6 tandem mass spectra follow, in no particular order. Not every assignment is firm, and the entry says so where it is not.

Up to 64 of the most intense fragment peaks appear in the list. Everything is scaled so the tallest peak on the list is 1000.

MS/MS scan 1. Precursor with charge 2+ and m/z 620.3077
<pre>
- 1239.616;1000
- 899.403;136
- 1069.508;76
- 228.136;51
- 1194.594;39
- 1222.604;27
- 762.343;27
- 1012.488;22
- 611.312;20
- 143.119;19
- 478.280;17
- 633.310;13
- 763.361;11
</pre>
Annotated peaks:
143.119	a1
228.136	b2
478.280	b4
611.312	prec-H2O²⁺
762.343	y6
899.403	y7
1012.488	y8
1069.508	y9
1239.616	prec
Best match: [Carbamidomethyl]-LGIHEDTQNR - low
Precursor neutral mass: 1238.601 Da

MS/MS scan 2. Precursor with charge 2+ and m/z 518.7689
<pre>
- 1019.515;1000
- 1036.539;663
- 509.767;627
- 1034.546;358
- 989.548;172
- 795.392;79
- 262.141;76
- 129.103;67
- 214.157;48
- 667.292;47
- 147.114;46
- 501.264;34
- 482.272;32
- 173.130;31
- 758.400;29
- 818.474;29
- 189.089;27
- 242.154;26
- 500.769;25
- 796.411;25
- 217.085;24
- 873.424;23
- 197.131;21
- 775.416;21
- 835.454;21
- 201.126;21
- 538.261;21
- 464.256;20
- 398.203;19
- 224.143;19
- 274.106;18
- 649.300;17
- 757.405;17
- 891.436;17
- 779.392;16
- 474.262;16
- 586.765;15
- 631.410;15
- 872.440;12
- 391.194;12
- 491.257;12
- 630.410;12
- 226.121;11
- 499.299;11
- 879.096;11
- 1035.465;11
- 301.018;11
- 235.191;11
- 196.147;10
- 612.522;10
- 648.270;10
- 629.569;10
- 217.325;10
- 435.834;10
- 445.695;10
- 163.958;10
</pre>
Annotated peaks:
129.103	y1-H2O
147.114	y1
214.157	a2
224.143	b2-H2O
242.154	b2
262.141	y2
398.203	y6²⁺
482.272	b4-NH3
499.299	b4
509.767	prec-H2O²⁺
538.261	y4
649.300	y5-H2O
667.292	y5
757.405	b6-H2O
775.416	b6
795.392	y6
891.436	y7-NH3
1036.539	prec
Best match: QLKEFEDK - moderate
Precursor neutral mass: 1035.523 Da

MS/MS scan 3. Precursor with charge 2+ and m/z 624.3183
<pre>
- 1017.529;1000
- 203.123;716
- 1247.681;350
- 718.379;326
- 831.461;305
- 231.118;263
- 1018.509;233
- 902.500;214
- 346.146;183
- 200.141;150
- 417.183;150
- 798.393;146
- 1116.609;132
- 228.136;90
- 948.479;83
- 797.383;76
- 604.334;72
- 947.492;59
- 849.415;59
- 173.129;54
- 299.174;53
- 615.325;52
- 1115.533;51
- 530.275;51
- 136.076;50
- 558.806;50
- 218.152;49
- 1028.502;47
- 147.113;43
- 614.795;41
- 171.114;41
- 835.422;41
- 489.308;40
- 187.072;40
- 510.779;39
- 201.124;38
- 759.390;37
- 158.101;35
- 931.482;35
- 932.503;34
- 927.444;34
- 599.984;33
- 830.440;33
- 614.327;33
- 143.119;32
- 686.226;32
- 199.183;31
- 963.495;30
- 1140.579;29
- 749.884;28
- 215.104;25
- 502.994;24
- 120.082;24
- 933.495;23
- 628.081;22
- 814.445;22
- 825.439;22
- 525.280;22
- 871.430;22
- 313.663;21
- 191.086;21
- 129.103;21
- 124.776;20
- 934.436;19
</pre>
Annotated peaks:
129.103	y1-H2O
147.113	y1
187.072	internal-DA
200.141	y2-H2O
201.124	y2-NH3
203.123	a2
215.104	internal-VD
218.152	y2
228.136	internal-IN
231.118	b2
299.174	internal-AIN
346.146	b3
417.183	b4
489.308	y5
530.275	b5
558.806	y11²⁺
604.334	y6
615.325	prec-H2O²⁺
718.379	y7
814.445	y8-NH3
831.461	y8
902.500	y9
1017.529	y10
1116.609	y11
Best match: MVDAINN[Deamidated]GTLAK - very high
Calculated monoisotopic mass: 1246.6227 Da
Bonds covered: 9 of 11
Precursor neutral mass: 1246.622 Da

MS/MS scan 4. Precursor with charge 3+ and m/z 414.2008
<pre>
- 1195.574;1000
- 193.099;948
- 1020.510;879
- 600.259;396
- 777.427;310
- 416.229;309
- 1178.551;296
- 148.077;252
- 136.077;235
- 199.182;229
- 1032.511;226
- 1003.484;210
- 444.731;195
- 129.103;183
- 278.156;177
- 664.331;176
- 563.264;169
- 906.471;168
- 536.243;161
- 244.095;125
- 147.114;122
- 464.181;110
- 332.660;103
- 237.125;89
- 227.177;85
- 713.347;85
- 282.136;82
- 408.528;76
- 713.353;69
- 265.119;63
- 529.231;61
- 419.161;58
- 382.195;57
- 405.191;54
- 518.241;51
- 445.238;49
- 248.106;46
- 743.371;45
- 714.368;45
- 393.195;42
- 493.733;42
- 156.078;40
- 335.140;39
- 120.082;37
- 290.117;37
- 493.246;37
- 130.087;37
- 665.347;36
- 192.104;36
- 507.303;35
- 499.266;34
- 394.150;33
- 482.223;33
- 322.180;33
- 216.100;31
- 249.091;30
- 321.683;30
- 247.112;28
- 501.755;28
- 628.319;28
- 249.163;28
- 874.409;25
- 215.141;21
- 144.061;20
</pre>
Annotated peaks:
129.103	y1-H2O
130.087	y1-NH3
136.077	imm Y
147.114	y1
193.099	a1
216.100	internal-NE-CO
244.095	internal-NE
278.156	y2
335.140	b2
408.528	prec-NH3³⁺
444.731	y7-H2O²⁺
464.181	b3
482.223	b7²⁺
501.755	y8-H2O²⁺
518.241	y4-H2O
536.243	y4
664.331	y5
777.427	y6
906.471	y7
1003.484	y8-NH3
1020.510	y8
Best match: [Carbamidomethyl]-YNEIKEEMK - high
Calculated monoisotopic mass: 1239.5805 Da
Bonds covered: 7 of 8
Precursor neutral mass: 1239.581 Da

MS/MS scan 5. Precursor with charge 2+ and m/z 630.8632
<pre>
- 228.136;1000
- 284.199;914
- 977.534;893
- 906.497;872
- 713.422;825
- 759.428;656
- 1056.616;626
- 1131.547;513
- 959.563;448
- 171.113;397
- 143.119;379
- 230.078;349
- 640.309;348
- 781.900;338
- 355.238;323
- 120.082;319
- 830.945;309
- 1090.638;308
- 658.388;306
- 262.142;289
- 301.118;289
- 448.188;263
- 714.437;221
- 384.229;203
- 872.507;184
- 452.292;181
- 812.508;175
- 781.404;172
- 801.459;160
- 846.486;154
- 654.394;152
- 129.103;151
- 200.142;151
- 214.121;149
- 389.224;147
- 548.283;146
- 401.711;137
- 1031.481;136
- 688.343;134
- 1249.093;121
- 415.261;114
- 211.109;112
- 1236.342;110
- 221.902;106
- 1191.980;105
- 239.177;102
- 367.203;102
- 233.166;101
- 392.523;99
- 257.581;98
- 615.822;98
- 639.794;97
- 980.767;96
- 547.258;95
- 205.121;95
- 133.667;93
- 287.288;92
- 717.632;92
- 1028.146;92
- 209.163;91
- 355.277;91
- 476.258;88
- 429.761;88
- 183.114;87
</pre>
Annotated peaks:
120.082	imm F
143.119	a2
171.113	b2
205.121	y2
284.199	b3
355.238	b4
415.261	y4
658.388	y6
759.428	y7
846.486	b8
906.497	y8
977.534	y9
1056.616	b10
1090.638	y10
Best match: GILAFTDKPLVS - very high
Calculated monoisotopic mass: 1259.7125 Da
Bonds covered: 7 of 11
Precursor neutral mass: 1259.712 Da
Termini: one end was not made by the enzyme

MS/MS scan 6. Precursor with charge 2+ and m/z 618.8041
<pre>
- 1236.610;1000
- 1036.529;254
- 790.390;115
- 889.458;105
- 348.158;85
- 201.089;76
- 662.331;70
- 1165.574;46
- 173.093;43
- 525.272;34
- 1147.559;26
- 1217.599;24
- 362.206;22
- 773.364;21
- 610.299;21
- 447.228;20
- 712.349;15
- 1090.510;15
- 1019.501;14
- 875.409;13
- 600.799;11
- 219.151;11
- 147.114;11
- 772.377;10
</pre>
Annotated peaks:
147.114	y1
362.206	y3
525.272	y4
610.299	prec-NH3²⁺
712.349	b6
875.409	b7
1090.510	b9
1236.610	prec
Best match: KHM[Oxidation]AEVYNTK - low
Precursor neutral mass: 1235.594 Da

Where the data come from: Sample organism: Diplonema papillatum. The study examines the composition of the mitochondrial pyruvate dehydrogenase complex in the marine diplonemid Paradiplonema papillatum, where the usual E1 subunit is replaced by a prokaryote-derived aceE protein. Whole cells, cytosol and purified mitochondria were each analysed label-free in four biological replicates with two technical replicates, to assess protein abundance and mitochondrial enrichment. Digestion enzyme: trypsin. The experiment used LTQ Orbitrap Elite as its mass spectrometer. Peaks come from MaxQuant's processed lists, in which most multiply charged fragments are given as 1+.